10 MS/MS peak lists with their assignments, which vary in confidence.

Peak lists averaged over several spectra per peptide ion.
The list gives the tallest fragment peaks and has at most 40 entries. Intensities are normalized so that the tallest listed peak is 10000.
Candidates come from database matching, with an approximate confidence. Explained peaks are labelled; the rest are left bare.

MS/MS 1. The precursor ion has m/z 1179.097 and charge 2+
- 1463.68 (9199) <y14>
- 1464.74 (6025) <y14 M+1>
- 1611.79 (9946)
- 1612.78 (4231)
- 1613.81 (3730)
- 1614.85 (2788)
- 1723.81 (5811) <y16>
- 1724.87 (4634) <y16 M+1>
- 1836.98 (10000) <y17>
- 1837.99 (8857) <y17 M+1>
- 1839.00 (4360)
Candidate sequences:
- [iTRAQ8plex]-TDIIFFC[Carbamidomethyl]SPNNPTGAAATR [0.60]

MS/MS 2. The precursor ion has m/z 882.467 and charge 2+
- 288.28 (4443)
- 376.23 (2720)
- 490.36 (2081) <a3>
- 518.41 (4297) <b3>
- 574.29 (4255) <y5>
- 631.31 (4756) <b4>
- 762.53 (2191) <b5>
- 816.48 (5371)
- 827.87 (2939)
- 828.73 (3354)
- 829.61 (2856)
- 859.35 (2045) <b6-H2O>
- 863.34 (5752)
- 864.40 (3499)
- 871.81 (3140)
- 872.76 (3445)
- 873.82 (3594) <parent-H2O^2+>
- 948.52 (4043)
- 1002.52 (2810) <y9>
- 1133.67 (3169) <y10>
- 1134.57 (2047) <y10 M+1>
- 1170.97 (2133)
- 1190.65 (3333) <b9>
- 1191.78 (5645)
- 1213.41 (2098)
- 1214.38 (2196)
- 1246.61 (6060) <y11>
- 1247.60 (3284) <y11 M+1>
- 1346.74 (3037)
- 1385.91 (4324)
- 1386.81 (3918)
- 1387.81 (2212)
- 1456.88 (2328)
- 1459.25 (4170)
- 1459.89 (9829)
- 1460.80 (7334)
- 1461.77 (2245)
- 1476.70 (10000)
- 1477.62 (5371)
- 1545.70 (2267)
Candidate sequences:
- [iTRAQ8plex]-GGVIMDVVN[Deamidated]AEQAR [0.90]

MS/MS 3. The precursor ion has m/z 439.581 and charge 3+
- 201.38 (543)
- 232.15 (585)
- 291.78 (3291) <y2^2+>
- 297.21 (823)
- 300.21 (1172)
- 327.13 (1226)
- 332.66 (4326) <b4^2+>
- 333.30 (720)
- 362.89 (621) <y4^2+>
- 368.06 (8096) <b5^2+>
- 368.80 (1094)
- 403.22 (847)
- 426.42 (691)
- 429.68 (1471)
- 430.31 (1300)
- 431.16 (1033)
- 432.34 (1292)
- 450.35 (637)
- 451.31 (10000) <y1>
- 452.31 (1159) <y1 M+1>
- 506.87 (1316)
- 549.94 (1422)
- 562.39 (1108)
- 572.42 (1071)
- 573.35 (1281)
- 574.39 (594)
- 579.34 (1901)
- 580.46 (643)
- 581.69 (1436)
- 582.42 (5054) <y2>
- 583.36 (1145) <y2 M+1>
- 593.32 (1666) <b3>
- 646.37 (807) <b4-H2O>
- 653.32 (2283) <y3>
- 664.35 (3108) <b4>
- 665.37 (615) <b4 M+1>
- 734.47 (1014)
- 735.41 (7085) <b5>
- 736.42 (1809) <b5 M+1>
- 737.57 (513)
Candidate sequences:
- [iTRAQ8plex]-GC[Carbamidomethyl]AAAMK[iTRAQ8plex] [0.98]

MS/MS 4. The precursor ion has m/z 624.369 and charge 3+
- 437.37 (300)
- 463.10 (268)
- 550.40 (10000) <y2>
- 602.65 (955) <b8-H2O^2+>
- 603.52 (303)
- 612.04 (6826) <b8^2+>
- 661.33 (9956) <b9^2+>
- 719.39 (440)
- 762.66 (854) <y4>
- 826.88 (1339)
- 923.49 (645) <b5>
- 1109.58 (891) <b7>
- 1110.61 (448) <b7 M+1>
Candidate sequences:
- [iTRAQ8plex]-MPNIYN[Deamidated]ALVVK[iTRAQ8plex] [0.85]
Protein match: ATP synthase subunit beta, chloroplastic (atpB, P19366)

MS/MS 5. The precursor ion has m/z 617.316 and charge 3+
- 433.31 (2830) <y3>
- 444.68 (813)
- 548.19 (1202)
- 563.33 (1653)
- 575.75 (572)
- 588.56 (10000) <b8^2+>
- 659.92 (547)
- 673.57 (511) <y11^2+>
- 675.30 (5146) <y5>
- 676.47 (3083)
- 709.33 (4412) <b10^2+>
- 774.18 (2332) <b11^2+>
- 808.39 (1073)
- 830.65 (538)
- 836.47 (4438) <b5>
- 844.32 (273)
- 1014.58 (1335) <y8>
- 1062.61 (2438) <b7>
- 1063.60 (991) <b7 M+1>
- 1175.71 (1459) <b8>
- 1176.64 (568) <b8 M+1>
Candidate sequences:
- [iTRAQ8plex]-LSSEDPELLEEER [0.90]
Protein match: Phosphoglucan phosphatase DSP4, chloroplastic (DSP4, Q9FEB5)

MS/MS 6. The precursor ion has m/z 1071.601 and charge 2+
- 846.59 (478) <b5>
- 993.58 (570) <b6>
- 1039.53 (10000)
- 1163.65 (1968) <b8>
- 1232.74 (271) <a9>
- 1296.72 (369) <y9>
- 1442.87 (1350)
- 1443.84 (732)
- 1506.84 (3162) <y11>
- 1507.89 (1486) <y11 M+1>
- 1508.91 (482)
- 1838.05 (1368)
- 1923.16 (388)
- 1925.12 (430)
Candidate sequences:
- [iTRAQ8plex]-ISMPIM[Oxidation]VAPTAMQK[iTRAQ8plex] [0.85]
Protein match: Glycolate oxidase 1 (GLO1, Q9LRR9)

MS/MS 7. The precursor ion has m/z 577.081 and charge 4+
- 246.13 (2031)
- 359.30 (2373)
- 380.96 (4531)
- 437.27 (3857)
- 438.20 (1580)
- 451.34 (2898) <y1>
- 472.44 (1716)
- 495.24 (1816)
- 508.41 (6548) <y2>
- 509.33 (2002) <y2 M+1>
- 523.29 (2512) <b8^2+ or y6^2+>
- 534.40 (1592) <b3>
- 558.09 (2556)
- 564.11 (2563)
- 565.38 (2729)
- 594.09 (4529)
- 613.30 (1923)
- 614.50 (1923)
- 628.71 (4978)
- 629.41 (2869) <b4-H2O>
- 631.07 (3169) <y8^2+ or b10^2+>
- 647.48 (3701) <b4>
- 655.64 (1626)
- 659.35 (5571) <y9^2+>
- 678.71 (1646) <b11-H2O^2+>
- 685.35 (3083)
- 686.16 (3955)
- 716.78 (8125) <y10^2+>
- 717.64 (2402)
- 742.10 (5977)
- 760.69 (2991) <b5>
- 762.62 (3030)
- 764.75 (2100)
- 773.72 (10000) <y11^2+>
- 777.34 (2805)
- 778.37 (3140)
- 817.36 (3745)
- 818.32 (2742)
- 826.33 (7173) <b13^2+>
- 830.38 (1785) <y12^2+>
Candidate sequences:
- [iTRAQ8plex]-TGALLLDGNTLNYFGK[iTRAQ8plex] [0.99]
Protein match: Chlorophyll a-b binding protein CP26, chloroplastic (LHCB5, Q9XF89)

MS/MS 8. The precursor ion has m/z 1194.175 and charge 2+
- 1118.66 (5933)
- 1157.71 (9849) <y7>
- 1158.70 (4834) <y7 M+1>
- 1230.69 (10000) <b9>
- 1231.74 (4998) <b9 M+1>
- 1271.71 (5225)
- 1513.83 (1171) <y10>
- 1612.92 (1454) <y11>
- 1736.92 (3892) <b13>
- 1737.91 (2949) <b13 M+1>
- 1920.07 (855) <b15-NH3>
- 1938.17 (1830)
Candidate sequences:
- [iTRAQ8plex]-LGTAQVQDLPFFDTVK[iTRAQ8plex] [0.90]
Protein match: Glycine dehydrogenase (decarboxylating) 2, mitochondrial (GLDP2, O80988)

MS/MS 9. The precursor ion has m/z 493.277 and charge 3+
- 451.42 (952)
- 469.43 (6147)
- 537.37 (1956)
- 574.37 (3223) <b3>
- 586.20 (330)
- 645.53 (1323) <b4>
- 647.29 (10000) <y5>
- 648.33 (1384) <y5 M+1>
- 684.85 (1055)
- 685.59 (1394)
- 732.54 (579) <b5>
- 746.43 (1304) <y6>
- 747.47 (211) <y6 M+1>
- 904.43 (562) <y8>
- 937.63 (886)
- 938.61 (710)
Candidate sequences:
- [iTRAQ8plex]-GLVASVDDLER [0.90]
Protein match: Plastid-lipid-associated protein 6, chloroplastic (PAP6, Q9LW57)

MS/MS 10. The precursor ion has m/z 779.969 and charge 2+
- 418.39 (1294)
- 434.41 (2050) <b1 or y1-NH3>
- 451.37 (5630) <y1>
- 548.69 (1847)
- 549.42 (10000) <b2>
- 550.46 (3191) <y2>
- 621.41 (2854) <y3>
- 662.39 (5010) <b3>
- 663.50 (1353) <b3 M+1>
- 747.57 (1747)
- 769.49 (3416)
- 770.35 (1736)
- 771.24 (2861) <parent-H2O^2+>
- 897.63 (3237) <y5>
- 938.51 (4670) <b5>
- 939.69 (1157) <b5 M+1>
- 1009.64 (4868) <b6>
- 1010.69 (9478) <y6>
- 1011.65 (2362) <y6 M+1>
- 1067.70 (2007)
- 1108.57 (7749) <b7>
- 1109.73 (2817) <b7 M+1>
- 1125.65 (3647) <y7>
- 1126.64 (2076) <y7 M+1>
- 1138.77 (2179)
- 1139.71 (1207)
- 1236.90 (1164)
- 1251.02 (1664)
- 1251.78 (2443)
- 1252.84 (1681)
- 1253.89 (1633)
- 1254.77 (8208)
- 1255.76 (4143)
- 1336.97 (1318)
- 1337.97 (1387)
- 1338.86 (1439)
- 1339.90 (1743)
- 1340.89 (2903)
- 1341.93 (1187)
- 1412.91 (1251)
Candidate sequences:
- [iTRAQ8plex]-EDILYAVK[iTRAQ8plex] [0.99]
Protein match: Assimilatory sulfite reductase (ferredoxin), chloroplastic (SIR, Q9LZ66)

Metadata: Sample: Arabidopsis thaliana. Fragmentation = CID. Fragments were measured at unit resolution, so match them within 0.5 m/z.